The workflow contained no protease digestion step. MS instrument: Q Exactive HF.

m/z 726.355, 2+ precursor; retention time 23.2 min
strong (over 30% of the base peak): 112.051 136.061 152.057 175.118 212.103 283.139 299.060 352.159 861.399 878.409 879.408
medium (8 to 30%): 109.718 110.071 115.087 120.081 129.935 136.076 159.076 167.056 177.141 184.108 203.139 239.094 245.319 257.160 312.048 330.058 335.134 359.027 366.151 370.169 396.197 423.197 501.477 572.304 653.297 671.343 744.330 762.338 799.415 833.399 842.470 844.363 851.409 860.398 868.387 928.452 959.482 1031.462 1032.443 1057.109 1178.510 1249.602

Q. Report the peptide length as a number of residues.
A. It has 11 residues.

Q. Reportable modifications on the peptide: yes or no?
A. Yes. Modification list: cyclisation to pyroglutamate on the N-terminus.

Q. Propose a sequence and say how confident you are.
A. {"(-17.03)-QQRQEQSYFVR": "99%"}

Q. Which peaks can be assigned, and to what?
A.
175.118	y1+
671.343	y5+
799.415	y6+
928.452	y7+
396.197	b3+
653.297	b5+
868.387	b7+
1031.462	b8+
1178.510	b9+
257.160	y2-NH3+
212.103	a2+
120.081	imm(F)
136.076	imm(Y)

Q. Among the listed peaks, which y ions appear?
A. y1, y5, y6 and y7.